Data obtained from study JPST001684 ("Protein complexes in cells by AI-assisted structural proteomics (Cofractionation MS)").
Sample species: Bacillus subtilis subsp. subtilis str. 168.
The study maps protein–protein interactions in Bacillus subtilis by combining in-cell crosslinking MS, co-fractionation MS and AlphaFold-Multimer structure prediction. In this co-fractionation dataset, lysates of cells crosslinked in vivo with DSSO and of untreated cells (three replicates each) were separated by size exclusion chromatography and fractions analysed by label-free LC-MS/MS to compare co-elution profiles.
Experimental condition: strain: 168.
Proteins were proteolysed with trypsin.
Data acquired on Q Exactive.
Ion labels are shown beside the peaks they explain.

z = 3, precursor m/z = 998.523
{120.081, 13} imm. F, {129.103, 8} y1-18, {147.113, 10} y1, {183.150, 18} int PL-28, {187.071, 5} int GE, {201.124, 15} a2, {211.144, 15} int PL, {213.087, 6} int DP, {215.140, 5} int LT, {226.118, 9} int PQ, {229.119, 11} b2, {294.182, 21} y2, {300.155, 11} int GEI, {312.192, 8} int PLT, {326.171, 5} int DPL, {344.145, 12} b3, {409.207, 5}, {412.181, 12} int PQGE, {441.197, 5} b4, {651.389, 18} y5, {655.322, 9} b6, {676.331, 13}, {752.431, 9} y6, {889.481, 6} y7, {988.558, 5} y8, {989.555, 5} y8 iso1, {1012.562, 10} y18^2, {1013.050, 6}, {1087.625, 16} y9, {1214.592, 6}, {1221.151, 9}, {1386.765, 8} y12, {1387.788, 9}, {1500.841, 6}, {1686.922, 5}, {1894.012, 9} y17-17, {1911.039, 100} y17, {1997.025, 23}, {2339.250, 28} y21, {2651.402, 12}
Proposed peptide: VEDPLTGEELPQGEIGEIVVHTPFLFK 99%
Modifications: none | Monoisotopic mass: 2992.5434 Da | Intensity explained: 81% | Cleavages seen: 14 of 26 | Taxon: Bacillus subtilis | Neutral mass: 2992.547 Da | Order taken from the database: V1-E2, L5-T6, G7-E9, P11-I15, G16-I18, P23-L25